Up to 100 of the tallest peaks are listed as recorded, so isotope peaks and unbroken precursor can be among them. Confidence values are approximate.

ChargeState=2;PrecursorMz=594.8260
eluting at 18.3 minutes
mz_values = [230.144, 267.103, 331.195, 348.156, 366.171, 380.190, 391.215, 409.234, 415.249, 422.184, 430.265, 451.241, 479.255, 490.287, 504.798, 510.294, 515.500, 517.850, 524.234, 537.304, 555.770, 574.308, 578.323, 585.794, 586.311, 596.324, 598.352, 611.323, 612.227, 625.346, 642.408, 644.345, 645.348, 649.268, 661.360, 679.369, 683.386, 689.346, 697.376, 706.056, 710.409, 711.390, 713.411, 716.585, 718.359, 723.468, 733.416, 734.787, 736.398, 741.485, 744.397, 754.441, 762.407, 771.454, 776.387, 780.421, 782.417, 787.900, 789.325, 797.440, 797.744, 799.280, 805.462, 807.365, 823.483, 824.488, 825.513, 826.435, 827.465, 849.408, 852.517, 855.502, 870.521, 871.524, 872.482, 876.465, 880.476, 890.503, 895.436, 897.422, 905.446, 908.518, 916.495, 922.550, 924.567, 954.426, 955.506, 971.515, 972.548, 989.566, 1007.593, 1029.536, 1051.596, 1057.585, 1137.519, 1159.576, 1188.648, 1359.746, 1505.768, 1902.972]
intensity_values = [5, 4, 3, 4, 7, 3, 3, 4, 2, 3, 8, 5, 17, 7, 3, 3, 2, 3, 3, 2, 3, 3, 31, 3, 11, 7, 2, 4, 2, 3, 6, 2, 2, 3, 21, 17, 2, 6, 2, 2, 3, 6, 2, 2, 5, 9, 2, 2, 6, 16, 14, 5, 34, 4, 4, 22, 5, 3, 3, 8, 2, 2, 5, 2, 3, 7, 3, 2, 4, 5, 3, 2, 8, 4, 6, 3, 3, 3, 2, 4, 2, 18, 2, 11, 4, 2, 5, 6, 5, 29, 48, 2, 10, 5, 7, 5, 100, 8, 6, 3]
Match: HEVLVTTKVY
Confidence: 99%
Error: -14.8 ppm
Organism: Homo sapiens
Measured neutral mass: 1187.637 Da
Ions assigned: y3 409.234, y4 510.294, y5 611.323, y6 710.409, y7 823.483, y8 922.550, y9 1051.596, b2 267.103, b3 366.171, b4 479.255, b5 578.323, b6 679.369, b7 780.421, b8 908.518, b9 1007.593, y7-H2O 805.462, b3-H2O 348.156, b6-H2O 661.360, b6-H2O++ 331.195, b7-H2O 762.407, b8-H2O 890.503, b9-H2O 989.566, precursor-NH3++ 586.311, precursor 1188.648, internal-TK 230.144, internal-LVTT 415.249, internal-VTTK 430.265

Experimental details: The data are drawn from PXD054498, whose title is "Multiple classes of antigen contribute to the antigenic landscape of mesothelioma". Species sampled: Homo sapiens. Was there a digestion step? No, the peptides were measured without protease treatment. The measurements were made on Bruker Daltonics timsTOF series.